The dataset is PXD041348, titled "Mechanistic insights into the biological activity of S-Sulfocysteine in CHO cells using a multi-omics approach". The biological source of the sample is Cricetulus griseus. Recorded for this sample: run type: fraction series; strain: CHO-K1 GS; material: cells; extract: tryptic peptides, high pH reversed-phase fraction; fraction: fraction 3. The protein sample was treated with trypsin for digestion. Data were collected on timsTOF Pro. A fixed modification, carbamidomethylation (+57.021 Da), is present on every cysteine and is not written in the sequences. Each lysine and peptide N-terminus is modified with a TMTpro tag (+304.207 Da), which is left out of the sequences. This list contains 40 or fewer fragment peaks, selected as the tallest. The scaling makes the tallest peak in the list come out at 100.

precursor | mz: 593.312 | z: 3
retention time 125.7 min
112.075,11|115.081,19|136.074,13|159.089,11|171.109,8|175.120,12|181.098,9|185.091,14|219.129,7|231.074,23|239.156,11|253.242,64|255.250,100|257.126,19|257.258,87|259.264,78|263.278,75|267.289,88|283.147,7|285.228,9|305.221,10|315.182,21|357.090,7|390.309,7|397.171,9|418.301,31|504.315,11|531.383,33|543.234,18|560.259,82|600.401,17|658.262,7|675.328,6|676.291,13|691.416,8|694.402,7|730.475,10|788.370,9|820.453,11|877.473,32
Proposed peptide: LLCEGLLDPQCR
Confidence in the match: 99%
Formula: C69[13C]7H129N19[15N]2O23S2
Monoisotopic mass: 1776.9187 Da
Backbone bonds with an ion: 8 of 11
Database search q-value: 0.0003
From protein: Ribonuclease inhibitor (Rnh1, A0A061IDQ0)
Protein positions: 165-176
Species: Cricetulus griseus
Measured neutral mass: 1776.914 Da
Residues whose order the peaks leave open: L7-D8, P9-C11
Interpreted peaks: [(175.120, "y1"), (390.309, "a1"), (418.301, "b1"), (531.383, "b2"), (543.234, "y4-NH3"), (560.259, "y4"), (658.262, "y5-NH3"), (691.416, "b3"), (788.370, "y6"), (820.453, "b4"), (877.473, "b5")]